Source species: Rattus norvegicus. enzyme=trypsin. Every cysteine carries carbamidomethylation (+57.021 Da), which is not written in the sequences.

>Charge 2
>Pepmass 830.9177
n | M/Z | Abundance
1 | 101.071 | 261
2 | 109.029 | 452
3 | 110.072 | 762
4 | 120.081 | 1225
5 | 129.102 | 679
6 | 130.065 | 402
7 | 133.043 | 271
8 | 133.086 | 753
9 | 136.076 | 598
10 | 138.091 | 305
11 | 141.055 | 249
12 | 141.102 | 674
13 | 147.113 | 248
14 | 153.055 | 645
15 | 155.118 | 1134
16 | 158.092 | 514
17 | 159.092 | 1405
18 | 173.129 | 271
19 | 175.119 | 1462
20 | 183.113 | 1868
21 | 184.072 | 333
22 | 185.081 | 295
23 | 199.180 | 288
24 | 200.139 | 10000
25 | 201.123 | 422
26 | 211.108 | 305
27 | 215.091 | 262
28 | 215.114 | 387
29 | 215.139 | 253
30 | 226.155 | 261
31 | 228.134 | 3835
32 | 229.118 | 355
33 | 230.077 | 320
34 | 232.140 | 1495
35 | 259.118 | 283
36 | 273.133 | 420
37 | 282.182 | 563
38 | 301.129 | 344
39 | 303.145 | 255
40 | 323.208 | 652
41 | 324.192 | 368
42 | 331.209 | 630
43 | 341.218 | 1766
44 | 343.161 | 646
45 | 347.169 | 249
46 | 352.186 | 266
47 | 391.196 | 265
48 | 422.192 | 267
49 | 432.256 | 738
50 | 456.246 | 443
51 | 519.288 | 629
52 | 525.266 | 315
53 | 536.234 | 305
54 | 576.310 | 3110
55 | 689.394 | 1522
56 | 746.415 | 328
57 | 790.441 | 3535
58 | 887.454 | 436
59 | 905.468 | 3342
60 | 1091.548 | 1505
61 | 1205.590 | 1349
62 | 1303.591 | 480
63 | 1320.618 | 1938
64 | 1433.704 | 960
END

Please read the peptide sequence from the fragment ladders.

The 2+ precursor at m/z 830.9177 corresponds to a neutral mass of 1659.821 Da.

The y series goes from the C-terminus, and its starting value is water plus a proton (19.018):
y1 175.119: +156.101 = R
y2 232.140: +57.021 = G
y3 331.209: +99.069 = V
y4 432.256: +101.047 = T
y5 519.288: +87.032 = S
y6 576.310: +57.022 = G
y7 689.394: +113.084 = L/I
y8 790.441: +101.047 = T
y9 905.468: +115.027 = D
y10 1091.548: +186.080 = W
y11 1205.590: +114.042 = N
y12 1320.618: +115.028 = D
y13 1433.704: +113.086 = L/I
From: last y ion; to: whole peptide (MH+); difference: 227.12 = maybe A + R, or L/I + N, or Q + V; order not shown

We read the b series from the N-terminus, starting from a proton (1.007):
b2 228.134: +227.127 = maybe A + R, or L/I + N, or Q + V; order not shown
b3 341.218: +113.084 = L/I
b4 456.246: +115.028 = D

From these steps alone: (227.127 Da)LDNWDTLGSTVGR. L stands for leucine or isoleucine, which have the same mass.

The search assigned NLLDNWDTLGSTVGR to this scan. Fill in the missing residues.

NL accounts for the 227.127 gap (calc. 227.127).
Calculated mass 1659.822 Da; observed 1659.821 Da.

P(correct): 99%
Matched peaks:
158.092 → y(1)-NH3
159.092 → immonium W
173.129 → int(TV-CO)
175.119 → y(1)
183.113 → int(TV-H2O)
200.139 → a(2)
201.123 → int(TV)
211.108 → b(2)-NH3
215.114 → y(2)-NH3
215.139 → int(TL)
228.134 → b(2)
229.118 → int(LD)
230.077 → int(DN)
232.140 → y(2)
273.133 → int(NW-CO)
301.129 → int(NW)
323.208 → b(3)-H2O
324.192 → b(3)-NH3
331.209 → y(3)
341.218 → b(3)
343.161 → int(LDN)
432.256 → y(4)
456.246 → b(4)
519.288 → y(5)
576.310 → y(6)
689.394 → y(7)
790.441 → y(8)
887.454 → y(9)-H2O
905.468 → y(9)
1091.548 → y(10)
1205.590 → y(11)
1303.591 → y(12)-NH3
1320.618 → y(12)
1433.704 → y(13)